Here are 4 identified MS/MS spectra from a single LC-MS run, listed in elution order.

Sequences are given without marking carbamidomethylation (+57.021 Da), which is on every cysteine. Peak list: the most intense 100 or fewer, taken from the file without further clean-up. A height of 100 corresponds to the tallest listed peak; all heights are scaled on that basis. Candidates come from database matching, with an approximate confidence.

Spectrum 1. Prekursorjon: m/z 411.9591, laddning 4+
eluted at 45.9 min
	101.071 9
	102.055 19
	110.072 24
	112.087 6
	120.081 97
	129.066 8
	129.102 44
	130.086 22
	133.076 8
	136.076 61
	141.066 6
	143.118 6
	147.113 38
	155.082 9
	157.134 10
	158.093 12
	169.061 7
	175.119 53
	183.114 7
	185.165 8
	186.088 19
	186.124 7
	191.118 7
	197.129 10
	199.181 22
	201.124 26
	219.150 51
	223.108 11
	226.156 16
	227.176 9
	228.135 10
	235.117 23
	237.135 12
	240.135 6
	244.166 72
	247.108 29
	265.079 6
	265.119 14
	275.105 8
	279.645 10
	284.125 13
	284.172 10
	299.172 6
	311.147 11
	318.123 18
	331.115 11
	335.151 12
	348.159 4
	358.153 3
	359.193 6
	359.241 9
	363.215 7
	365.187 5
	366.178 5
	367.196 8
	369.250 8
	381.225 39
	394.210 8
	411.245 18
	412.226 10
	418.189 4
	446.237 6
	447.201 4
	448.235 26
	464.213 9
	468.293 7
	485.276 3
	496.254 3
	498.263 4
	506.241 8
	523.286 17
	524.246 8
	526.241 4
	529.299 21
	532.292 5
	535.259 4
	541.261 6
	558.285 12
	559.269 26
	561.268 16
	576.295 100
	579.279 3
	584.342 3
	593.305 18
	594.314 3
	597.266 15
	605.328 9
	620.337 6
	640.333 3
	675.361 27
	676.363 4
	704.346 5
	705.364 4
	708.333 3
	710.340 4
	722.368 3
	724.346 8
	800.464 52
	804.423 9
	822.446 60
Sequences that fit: {"VHESAIVGQYGHGYK": "90%"}
Elemental formula: C74H109N21O22
Bonds covered: 7 of 14
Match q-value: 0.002
From protein: Short/branched chain specific acyl-CoA dehydrogenase, mitochondrial (g.31099, A0A1B6H1P6)
Location: 264-278
Order taken from the database: V1-H2, S4-A5, I6-Q9, G11-H12, G13-Y14
Explained peaks: 101.071 imm(Q), 102.055 imm(E), 110.072 imm(H), 129.102 y1-H2O, 130.086 y1-NH3, 136.076 imm(Y), 147.113 y1, 237.135 b2, 366.178 b3, 367.196 y3, 418.189 y7-NH3 2+, 496.254 a5, 506.241 b5-H2O, 524.246 b5, 561.268 y5, 640.333 y12 2+, 724.346 y6

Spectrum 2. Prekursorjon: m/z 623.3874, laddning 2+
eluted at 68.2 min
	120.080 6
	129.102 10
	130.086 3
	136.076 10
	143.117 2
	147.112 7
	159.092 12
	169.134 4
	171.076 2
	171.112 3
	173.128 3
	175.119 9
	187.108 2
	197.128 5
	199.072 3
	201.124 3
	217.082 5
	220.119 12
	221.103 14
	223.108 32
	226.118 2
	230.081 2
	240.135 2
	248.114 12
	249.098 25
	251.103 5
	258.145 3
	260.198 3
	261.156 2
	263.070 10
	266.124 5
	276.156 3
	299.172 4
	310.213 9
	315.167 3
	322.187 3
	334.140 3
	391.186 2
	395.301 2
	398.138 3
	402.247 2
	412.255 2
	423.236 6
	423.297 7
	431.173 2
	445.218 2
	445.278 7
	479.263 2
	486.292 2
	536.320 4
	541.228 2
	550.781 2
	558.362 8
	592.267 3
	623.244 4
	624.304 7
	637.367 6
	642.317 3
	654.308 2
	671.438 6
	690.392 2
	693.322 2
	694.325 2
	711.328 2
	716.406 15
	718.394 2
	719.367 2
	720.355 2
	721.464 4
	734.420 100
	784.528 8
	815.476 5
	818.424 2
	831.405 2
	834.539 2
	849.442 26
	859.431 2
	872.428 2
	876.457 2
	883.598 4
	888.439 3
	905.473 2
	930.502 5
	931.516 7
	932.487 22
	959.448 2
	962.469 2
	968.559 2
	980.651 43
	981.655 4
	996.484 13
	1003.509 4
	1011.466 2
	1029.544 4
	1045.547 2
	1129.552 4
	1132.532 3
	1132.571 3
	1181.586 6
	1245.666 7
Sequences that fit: {"QHPVLIIGQLK": "99%"}
Elemental formula: C58H100N16O14
Bonds covered: 8 of 10
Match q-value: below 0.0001
From protein: Cytosol aminopeptidase domain-containing protein (g.16068, A0A1B6FD08)
Location: 19-29
Order taken from the database: Q1-H2, G8-Q9
Explained peaks: 129.102 y1-H2O, 130.086 y1-NH3, 147.112 y1, 248.114 b2-H2O, 249.098 b2-NH3, 260.198 y2, 266.124 b2, 299.172 internal-IGQ, 310.213 internal-PVL, 412.255 internal-IIGQ, 423.297 internal-PVLI, 445.218 b4-NH3, 445.278 y4, 558.362 y5, 671.438 y6, 784.528 y7, 883.598 y8, 968.559 b9-H2O, 980.651 y9, 981.655 y9 isotope
Another precursor seems to contribute: SYM(ox)DPTLTFR, 2+, precursor 623.79. Ions: 175.119 y1, 251.103 b2, 322.187 y2, 398.138 b3, 423.236 y3, 536.320 y4, 637.367 y5, 734.420 y6, 849.442 y7, 996.484 y8

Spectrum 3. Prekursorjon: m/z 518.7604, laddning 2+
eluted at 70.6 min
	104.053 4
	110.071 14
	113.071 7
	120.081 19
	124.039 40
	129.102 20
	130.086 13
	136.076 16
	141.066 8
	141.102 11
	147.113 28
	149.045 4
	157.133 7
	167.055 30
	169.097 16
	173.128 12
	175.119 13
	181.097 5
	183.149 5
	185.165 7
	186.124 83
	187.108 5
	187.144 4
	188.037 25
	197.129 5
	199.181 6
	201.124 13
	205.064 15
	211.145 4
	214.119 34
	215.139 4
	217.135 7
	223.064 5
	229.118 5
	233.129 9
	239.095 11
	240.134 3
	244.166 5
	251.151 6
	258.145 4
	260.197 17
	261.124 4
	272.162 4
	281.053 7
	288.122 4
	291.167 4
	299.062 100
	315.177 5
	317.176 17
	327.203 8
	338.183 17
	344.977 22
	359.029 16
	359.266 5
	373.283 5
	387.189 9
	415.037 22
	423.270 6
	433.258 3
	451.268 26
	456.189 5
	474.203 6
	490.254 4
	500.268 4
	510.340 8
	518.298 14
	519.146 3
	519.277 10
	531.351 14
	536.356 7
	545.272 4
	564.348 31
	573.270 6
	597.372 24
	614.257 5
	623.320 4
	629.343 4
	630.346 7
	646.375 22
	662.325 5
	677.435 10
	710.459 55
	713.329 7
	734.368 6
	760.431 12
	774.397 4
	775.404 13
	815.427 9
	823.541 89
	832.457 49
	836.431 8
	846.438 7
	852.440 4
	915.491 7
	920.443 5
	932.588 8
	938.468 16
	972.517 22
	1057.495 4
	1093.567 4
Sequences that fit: {"GM(ox)WDTAVLK": "90%"}
Elemental formula: C46H73N11O14S
Bonds covered: 7 of 8
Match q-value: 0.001
From protein: MICOS complex subunit MIC13 (g.11060, A0A1B6GB62)
Location: 154-162
Order taken from the database: T5-A6
Explained peaks: 104.053 imm(M), 129.102 y1-H2O, 130.086 y1-NH3, 141.066 b2-CH4SO, 147.113 y1, 205.064 b2, 260.197 y2, 315.177 y6-NH3 2+, 359.266 y3, 490.254 y8 2+, 531.351 y5, 614.257 b6-CH4SO, 646.375 y6, 713.329 b7-CH4SO, 815.427 y7-NH3, 832.457 y7, 915.491 y8-CH4SO
Another precursor seems to contribute: NVILSHLLK, 2+, precursor 518.83. Ions: 214.119 b2, 327.203 b3, 373.283 y3, 510.340 y4, 597.372 y5, 710.459 y6, 823.541 y7

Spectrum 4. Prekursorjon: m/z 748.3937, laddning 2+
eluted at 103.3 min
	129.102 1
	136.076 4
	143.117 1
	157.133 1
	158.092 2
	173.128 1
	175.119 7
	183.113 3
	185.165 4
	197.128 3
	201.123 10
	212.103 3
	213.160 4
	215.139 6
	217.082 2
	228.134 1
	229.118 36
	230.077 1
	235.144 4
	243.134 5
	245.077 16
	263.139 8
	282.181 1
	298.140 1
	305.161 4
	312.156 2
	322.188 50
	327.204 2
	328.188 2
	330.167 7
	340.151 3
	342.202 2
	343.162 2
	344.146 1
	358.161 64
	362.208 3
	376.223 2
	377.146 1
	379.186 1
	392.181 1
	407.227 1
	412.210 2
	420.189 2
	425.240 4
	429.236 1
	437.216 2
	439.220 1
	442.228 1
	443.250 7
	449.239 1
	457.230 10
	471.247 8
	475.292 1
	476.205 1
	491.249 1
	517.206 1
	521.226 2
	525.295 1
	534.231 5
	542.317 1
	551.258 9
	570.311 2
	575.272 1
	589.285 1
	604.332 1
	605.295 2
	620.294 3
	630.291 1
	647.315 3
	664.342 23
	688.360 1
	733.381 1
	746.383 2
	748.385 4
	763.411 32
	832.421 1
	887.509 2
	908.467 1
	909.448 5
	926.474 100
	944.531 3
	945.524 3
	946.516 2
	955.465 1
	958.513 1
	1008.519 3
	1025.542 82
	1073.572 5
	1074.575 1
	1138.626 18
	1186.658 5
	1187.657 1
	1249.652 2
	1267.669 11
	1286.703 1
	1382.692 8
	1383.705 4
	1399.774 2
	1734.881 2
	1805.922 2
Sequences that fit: {"IDEIVYVINDFR": "99%"}
Elemental formula: C69H106N16O21
Bonds covered: 11 of 11
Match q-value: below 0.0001
Order taken from the database: none
Explained peaks: 136.076 imm(Y), 158.092 y1-NH3, 175.119 y1, 185.165 internal-IV-CO, 201.123 a2, 213.160 internal-IV, 215.139 internal-EI-CO, 217.082 internal-DE-CO, 228.134 internal-IN, 229.118 b2, 230.077 internal-ND, 235.144 internal-VY-CO, 243.134 internal-EI, 245.077 internal-DE, 263.139 internal-VY, 305.161 y2-NH3, 322.188 y2, 327.204 internal-VIN, 330.167 a3, 340.151 b3-H2O, 342.202 internal-EIV, 343.162 internal-IND, 358.161 b3, 362.208 internal-VYV, 376.223 internal-IVY, 377.146 internal-NDF, 420.189 y3-NH3, 437.216 y3, 442.228 internal-VIND, 443.250 a4, 457.230 internal-DEIV, 471.247 b4, 475.292 internal-IVYV, 534.231 y4-NH3, 542.317 a5, 551.258 y4, 570.311 b5, 647.315 y5-NH3, 664.342 y5, 733.381 b6, 746.383 y6-NH3, 763.411 y6, 908.467 y7-H2O, 909.448 y7-NH3, 926.474 y7, 1008.519 y8-NH3, 1025.542 y8, 1138.626 y9, 1249.652 y10-H2O, 1267.669 y10, 1382.692 y11, 1383.705 y11 isotope

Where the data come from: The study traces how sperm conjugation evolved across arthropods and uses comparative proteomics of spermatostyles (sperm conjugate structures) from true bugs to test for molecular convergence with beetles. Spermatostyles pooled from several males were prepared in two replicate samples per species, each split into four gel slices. Sample conditions: organism: Cuerna striata; material: spermatostyles (pooled from several males); extract: SDS-PAGE gel slice, in-gel tryptic digest; fraction: gel slice 4. Peptides were generated by digestion with trypsin. MS instrument: Orbitrap Fusion Lumos.